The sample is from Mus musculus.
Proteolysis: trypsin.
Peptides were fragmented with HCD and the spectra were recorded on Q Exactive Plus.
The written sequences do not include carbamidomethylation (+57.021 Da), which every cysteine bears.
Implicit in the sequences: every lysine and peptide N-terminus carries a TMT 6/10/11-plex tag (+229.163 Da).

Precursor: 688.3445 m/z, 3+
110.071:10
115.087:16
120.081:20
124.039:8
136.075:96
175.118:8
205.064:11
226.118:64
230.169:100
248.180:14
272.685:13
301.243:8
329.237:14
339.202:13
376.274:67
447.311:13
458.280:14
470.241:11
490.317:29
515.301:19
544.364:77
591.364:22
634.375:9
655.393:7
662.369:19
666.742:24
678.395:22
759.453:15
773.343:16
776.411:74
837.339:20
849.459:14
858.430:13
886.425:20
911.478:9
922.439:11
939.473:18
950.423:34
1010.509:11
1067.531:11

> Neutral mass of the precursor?
The neutral mass is 2062.012 Da, from (m/z − 1.00728) × 3.

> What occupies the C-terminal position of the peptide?
K, that is, lysine.

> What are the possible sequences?
VEGFNYAGM[Oxidation]GNSTNK
Reliability: confident, 99%
Competing matches: nothing close

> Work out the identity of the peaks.
376.274 = y1 +K, 490.317 = y2 +N, 591.364 = y3 +T, 678.395 = y4 +S, 849.459 = y6 +GN, 329.237 = b1 +V, 458.280 = b2 +E, 515.301 = b3 +G, 662.369 = b4 +F, 776.411 = b5 +N, 939.473 = b6 +Y, 1010.509 = b7 +A, 1067.531 = b8 +G, 922.439 = b6-NH3, 301.243 = a1, 634.375 = a4, 911.478 = a6, 205.064 = int GM[Oxidation], 120.081 = imm F, 136.075 = imm Y, 230.169 = cleaved tag